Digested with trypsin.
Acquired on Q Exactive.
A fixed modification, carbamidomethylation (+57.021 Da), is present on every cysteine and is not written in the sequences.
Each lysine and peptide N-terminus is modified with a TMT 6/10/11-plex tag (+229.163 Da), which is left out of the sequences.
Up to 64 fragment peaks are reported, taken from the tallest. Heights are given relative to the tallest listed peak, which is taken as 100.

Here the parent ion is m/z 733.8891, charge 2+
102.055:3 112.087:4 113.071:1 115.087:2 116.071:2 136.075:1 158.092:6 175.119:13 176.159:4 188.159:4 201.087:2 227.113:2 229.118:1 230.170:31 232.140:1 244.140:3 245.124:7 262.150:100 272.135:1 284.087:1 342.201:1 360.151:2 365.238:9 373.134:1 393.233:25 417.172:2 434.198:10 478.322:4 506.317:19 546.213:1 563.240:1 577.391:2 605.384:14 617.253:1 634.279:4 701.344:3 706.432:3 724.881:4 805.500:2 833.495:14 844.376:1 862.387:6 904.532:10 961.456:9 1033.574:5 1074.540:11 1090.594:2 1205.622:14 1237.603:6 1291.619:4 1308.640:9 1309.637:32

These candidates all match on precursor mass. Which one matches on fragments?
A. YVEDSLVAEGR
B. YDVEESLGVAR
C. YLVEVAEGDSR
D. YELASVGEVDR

C

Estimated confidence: near certain, 99%
Peak identities:
- 262.150: y2
- 230.170: tag ion
- 393.233: b1
- 506.317: b2
- 1205.622: b9
- 833.495: b5
- 605.384: b3
- 175.119: y1
- 1074.540: y10
- 434.198: y4
- 904.532: b6
- 961.456: y9
- 365.238: a1
- 245.124: y2-NH3
- 158.092: y1-NH3
- 862.387: y8
- 1033.574: b7
- 478.322: a2
- 724.881: p-H2O 2+
- 112.087: immonium R-NH3
- 634.279: y6
- 102.055: immonium E
- 244.140: y2-H2O
- 417.172: y4-NH3
- 577.391: a3
- 201.087: int AE
- 805.500: a5
- 360.151: y3-NH3
- 1090.594: b8
- 229.118: int VE
- 373.134: int AEGD
- 546.213: y5-NH3
- 136.075: immonium Y
- 844.376: y8-H2O
- 617.253: y6-NH3
- 563.240: y5
- 342.201: int LVE